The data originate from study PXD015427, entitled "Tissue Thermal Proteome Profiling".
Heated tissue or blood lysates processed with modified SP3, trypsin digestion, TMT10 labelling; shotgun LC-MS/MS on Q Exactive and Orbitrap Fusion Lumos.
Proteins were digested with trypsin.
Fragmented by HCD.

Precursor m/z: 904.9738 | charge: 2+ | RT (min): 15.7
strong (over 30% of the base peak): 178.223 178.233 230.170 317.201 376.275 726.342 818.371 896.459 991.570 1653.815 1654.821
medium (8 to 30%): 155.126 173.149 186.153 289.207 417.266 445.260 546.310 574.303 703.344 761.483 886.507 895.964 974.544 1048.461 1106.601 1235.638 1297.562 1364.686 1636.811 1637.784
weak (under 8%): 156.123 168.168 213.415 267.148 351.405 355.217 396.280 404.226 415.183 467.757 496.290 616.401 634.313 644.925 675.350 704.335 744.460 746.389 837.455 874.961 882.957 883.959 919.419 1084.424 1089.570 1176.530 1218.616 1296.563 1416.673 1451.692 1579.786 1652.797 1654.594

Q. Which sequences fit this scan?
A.
#1 [TMT6plex]-SQEEDTEQTRK[TMT6plex]: 99%

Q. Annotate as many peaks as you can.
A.
230.170	intact tag
991.570	y6
896.459	prec-NH3++
818.371	b5
376.275	y1
317.201	b1
574.303	b3
445.260	b2
974.544	y6-NH3
1364.686	y9
1106.601	y7
761.483	y4
703.344	b4
546.310	a3
895.964	prec-H2O++
1048.461	b7
289.207	a1
1235.638	y8
417.266	a2
1176.530	b8
675.350	a4
496.290	y6++
616.401	y3-NH3
744.460	y4-NH3
919.419	b6
1089.570	y7-NH3
1218.616	y8-NH3

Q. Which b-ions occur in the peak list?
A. b1, b2, b3, b4, b5, b6, b7 and b8.

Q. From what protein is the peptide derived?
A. DNA replication licensing factor MCM3 (Mcm3, D3ZFP4), residues 681 to 691; the same sequence is also encoded elsewhere (other genes: 1).

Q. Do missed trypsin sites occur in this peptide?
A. Cleavage was missed after R10, for a total of 1.